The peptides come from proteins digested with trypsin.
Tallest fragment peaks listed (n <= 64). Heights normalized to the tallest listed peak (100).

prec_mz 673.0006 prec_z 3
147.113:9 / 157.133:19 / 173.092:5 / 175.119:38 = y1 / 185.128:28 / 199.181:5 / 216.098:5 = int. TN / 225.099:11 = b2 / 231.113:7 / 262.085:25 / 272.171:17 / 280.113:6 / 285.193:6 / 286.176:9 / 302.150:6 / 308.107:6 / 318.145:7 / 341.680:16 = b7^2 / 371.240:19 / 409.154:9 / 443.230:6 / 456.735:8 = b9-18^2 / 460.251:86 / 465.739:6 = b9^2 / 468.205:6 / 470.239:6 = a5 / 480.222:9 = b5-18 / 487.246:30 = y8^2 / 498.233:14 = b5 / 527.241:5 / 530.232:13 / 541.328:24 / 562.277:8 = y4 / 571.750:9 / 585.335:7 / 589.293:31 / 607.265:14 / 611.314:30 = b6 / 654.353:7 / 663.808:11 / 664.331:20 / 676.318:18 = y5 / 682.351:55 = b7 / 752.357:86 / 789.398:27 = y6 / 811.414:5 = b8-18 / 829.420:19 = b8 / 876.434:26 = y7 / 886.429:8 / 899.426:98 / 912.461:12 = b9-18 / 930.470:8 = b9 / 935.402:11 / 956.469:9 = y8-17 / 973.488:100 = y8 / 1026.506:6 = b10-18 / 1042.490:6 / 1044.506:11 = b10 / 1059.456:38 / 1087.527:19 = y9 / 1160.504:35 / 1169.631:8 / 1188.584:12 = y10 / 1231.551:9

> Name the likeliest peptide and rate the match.
HSSSVLAFTNPSLNSYHR [very strong]
Likely also present: LATC[+57.0215]FYEPSTR (2+, m/z 672.82): b2 185.128, b3 286.176, y4 460.251, y5 589.293, y6 752.357, y7 899.426, y8 1059.456, y9 1160.504, y10 1231.551